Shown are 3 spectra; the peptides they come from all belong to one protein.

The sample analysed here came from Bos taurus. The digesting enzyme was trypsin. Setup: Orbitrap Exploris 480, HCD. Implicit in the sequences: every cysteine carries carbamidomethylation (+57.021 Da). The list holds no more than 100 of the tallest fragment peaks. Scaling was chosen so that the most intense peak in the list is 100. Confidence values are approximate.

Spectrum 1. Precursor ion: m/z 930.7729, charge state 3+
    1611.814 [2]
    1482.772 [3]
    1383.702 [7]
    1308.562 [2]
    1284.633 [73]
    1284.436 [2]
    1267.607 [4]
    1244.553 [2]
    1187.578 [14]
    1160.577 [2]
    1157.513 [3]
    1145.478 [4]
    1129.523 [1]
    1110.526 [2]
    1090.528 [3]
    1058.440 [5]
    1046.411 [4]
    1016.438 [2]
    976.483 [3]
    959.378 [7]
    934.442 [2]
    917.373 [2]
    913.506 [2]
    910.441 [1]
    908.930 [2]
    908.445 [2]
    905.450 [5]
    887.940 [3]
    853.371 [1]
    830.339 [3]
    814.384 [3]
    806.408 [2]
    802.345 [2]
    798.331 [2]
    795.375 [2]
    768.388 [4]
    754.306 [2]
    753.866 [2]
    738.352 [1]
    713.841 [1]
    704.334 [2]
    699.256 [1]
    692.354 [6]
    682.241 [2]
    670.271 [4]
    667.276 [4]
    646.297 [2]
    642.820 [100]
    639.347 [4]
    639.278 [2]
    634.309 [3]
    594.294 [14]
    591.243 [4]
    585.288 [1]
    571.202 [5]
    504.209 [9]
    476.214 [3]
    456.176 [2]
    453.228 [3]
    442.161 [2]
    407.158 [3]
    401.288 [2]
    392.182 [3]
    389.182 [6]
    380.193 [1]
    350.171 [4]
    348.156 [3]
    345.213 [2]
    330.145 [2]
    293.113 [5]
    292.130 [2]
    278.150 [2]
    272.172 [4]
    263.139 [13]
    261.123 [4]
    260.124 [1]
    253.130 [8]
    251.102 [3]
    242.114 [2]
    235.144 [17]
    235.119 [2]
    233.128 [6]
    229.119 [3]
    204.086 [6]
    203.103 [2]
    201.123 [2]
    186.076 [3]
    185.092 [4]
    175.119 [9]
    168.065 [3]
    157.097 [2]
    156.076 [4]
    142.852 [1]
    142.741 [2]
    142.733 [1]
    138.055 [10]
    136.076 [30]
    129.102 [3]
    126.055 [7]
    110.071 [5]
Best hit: VYSPYQDYYEVVPPNAHETTYVR (almost certain)
Fragment annotation: y11²⁺ = 642.820, y11 = 1284.633, Imm-Y = 136.076, a2 = 235.144, y10 = 1187.578, y10²⁺ = 594.294, b2 = 263.139, int PYQD = 504.209, y1 = 175.119, y12 = 1383.702, int PY-CO = 233.128, int PYQ = 389.182, y12²⁺ = 692.354, Imm-H = 110.071, y7 = 905.450, int DYYE = 571.202, int YE = 293.113, y11-NH3 = 1267.607, y6 = 768.388, y5 = 639.347, int SP = 185.092, int PY = 261.123, b3 = 350.171, int PYQDY = 667.276, int YS = 251.102, int YEV = 392.182, y9 = 1090.528, y11-NH3²⁺ = 634.309, y13 = 1482.772, y8 = 976.483, int YQD = 407.158, y7²⁺ = 453.228, int EV = 229.119, int SPYQ = 476.214, int YSP = 348.156, y15²⁺ = 887.940, y20³⁺ = 814.384, int PYQDYY = 830.339, int SP-CO = 157.097, int YYE = 456.176, int YQ = 292.130, int PPNAHE = 646.297, y14²⁺ = 806.408, y14 = 1611.814, int EV-CO = 201.123, b8 = 1016.438, int YSP-H2O = 330.145, int TT = 203.103, int DYY = 442.161, int PPNA = 380.193, b7 = 853.371, y10-H2O²⁺ = 585.288, b6 = 738.352

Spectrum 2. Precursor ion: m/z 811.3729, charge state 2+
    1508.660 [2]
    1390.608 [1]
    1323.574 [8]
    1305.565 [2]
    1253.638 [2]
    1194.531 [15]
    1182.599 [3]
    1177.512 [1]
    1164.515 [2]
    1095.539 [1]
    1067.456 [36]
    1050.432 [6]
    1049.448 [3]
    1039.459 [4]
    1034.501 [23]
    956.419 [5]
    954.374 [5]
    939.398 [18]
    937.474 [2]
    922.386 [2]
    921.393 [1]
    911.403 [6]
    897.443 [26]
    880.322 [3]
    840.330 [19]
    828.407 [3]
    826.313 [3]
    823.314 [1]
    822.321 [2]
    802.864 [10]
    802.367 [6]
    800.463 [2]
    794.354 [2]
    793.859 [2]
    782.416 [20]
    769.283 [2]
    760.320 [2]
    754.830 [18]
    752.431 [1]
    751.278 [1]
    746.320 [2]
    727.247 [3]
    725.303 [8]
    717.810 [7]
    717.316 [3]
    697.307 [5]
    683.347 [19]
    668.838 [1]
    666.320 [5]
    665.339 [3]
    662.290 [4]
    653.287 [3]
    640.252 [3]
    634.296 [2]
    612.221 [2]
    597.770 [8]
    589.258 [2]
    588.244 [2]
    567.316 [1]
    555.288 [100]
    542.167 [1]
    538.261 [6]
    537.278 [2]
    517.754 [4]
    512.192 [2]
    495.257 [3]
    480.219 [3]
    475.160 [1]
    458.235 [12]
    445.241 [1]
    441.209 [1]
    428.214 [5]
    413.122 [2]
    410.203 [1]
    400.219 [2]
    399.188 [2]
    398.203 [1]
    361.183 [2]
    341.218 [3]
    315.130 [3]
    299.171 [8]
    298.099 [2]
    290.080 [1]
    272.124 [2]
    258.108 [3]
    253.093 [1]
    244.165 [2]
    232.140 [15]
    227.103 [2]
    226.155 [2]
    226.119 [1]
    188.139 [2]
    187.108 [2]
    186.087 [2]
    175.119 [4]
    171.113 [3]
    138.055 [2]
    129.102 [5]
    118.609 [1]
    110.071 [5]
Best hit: IGQECHDVQPPEGR (almost certain)
Fragment annotation: y5 = 555.288, b9 = 1067.456, y8 = 897.443, y9 = 1034.501, y7 = 782.416, b7 = 840.330, y6 = 683.347, y13²⁺ = 754.830, b8 = 939.398, y2 = 232.140, y10 = 1194.531, y4 = 458.235, prec-NH3²⁺ = 802.864, y10²⁺ = 597.770, y11 = 1323.574, b6 = 725.303, b3 = 299.171, y12-NH3²⁺ = 717.810, y5-NH3 = 538.261, a8 = 911.403, prec-H2O²⁺ = 802.367, b9-NH3 = 1050.432, y6-NH3 = 666.320, a6 = 697.307, b4 = 428.214, Imm-H = 110.071, y9²⁺ = 517.754, a9 = 1039.459, y11²⁺ = 662.290, y1 = 175.119, y12-H2O²⁺ = 717.316, int GQE = 315.130, b9-H2O = 1049.448, y6-H2O = 665.339, b2 = 171.113, int QE = 258.108, int HDVQ = 480.219, y11-H2O²⁺ = 653.287, int CHD = 413.122, y13-NH3²⁺ = 746.320, y10-NH3²⁺ = 589.258, int CH = 298.099, y5-H2O = 537.278, b10 = 1164.515, int GQ = 186.087, y3 = 361.183, int CHDV = 512.192, b7-H2O = 822.321, y13 = 1508.660, b5 = 588.244, a4 = 400.219, int PE = 227.103, y11-H2O = 1305.565, b12 = 1390.608, int ECHD = 542.167, b4-H2O = 410.203, b8-H2O = 921.393, int QP = 226.119, int HD = 253.093, int EC = 290.080, int GQEC = 475.160, y10-NH3 = 1177.512, y4-NH3 = 441.209

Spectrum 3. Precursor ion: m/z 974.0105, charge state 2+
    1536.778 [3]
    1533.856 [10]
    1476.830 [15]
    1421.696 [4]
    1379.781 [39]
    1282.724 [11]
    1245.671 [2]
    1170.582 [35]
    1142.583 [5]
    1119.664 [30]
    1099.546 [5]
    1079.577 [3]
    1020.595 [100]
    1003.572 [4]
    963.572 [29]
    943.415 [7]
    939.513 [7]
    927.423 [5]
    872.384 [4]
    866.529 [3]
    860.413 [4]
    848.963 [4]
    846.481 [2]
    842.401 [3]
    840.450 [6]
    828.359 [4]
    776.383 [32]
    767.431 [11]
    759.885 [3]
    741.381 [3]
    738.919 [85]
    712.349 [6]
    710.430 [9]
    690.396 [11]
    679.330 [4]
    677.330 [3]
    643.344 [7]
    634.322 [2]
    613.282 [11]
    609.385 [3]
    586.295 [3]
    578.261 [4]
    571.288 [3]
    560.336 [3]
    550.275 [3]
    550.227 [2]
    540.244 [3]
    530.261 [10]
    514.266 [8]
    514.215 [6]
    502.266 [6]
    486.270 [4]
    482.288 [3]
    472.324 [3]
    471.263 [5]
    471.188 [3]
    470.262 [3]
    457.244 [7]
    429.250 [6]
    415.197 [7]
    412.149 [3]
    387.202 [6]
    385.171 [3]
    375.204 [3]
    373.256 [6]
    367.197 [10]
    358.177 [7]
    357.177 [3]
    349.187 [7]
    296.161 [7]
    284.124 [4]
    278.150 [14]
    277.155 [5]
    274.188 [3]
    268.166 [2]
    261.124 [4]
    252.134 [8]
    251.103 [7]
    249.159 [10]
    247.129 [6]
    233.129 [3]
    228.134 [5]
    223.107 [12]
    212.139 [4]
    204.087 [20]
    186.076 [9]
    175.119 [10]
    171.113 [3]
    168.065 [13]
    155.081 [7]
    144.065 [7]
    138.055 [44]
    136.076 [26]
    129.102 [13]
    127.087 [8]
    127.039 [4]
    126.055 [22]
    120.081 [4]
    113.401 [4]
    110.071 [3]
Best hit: SYYGPPYVGPGVTHVVVR (almost certain)
Fragment annotation: y10 = 1020.595, y14²⁺ = 738.919, y13 = 1379.781, y11 = 1119.664, y9 = 963.572, Imm-Y = 136.076, y14 = 1476.830, a2 = 223.107, y15²⁺ = 767.431, y12 = 1282.724, y13²⁺ = 690.396, y15 = 1533.856, y1 = 175.119, y6 = 710.430, int PPYVG = 514.266, int GP-CO = 127.087, int GPP = 252.134, int PPY = 358.177, int GP = 155.081, int PPYV = 457.244, b2 = 251.103, int YGPP = 415.197, y3 = 373.256, y16-NH3²⁺ = 840.450, b8 = 927.423, b7 = 828.359, y16²⁺ = 848.963, int PY = 261.124, y10-NH3 = 1003.572, y5 = 609.385, y4 = 472.324, y2 = 274.188, y11²⁺ = 560.336, Imm-H = 110.071, int PYVGPG = 571.288, b4 = 471.188, y8 = 866.529, y9²⁺ = 482.288, int PY-CO = 233.129, b5-H2O = 550.227

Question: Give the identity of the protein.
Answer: Pleckstrin homology domain containing B1 (PLEKHB1, A0ABZ3NNR8).

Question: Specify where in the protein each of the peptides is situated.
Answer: IGQECHDVQPPEGR (153-166), VYSPYQDYYEVVPPNAHETTYVR (244-266), SYYGPPYVGPGVTHVVVR (267-284).

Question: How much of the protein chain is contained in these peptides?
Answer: They account for 55 of the protein's 319 residues (17%).